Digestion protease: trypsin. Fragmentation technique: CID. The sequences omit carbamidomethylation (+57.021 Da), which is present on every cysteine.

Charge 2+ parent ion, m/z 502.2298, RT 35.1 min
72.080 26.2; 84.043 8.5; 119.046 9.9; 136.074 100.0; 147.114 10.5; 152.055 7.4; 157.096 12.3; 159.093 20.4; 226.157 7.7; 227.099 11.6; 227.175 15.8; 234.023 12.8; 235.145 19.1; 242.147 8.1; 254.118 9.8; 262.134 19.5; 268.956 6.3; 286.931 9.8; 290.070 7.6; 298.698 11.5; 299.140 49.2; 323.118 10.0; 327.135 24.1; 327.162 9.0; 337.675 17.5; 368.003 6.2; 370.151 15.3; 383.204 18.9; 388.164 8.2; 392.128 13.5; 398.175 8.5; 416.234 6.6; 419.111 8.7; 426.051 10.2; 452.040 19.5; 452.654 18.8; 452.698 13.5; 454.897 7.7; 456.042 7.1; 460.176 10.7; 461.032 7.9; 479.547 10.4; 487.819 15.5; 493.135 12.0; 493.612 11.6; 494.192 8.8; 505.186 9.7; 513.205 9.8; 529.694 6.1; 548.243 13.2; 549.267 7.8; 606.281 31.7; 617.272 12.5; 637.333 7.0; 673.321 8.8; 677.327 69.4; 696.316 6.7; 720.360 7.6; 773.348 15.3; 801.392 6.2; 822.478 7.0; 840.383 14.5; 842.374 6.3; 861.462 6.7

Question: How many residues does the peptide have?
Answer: 8 residues.

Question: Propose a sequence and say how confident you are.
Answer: YYAGWTDK
Confidence: firm
Alternatives: none in contention

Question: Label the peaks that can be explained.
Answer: 136.074 imm(Y), 677.327 y6, 299.140 a2, 606.281 y5, 327.135 b2, 159.093 imm(W), 840.383 y7, 147.114 y1, 398.175 b3, 549.267 y4

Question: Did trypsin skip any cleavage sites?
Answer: None present.

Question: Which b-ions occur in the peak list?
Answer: b2 and b3.

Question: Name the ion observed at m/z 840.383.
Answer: It is y7 at m/z 840.383: the last 7 residues (YAGWTDK), charge 1+.

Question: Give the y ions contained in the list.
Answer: y1, y4, y5, y6 and y7.